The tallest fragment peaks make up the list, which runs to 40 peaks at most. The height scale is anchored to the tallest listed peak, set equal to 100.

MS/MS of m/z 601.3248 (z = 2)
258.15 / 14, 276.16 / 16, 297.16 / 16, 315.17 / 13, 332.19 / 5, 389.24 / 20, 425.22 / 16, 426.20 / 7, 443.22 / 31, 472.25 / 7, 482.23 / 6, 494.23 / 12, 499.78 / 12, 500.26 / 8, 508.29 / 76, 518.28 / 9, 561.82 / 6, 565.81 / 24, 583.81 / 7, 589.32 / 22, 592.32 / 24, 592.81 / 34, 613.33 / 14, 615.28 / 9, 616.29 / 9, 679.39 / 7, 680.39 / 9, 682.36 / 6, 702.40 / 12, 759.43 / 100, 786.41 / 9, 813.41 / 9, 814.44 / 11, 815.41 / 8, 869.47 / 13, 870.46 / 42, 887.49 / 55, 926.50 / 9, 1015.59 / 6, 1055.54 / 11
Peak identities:
- y2-H2O, 258.15
- y2, 276.16
- b3-H2O, 297.16
- b3, 315.17
- y3, 389.24
- b4-H2O, 425.22
- b4-NH3, 426.20
- b4, 443.22
- y9-NH3++, 499.78
- y9++, 508.29
- y4, 518.28
- y10++, 565.81
- y5, 589.32
- precursor-H2O++, 592.32
- precursor-NH3++, 592.81
- b6, 613.33
- y6, 702.40
- y7, 759.43
- b8, 813.41
- y8-H2O, 869.47
- y8-NH3, 870.46
- y8, 887.49
- b9, 926.50
- y9, 1015.59
- b10, 1055.54
Proposed sequence: ADKQGLAELEK
Conf.: near certain, 99%
Other possibilities: none
Explained intensity: 84%
Cleavages seen: 10 of 10
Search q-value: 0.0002
Measured neutral mass: 1200.635 Da
Specificity: one end was not made by the enzyme
Stretches of unproven order: none

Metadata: The analysed material came from Myxococcus xanthus DK 1622. Conditions of this sample: strain: DK1622 background; material: cells. Digestion of the proteins employed trypsin. MS instrument: Orbitrap Exploris 480 | fragmentation: HCD.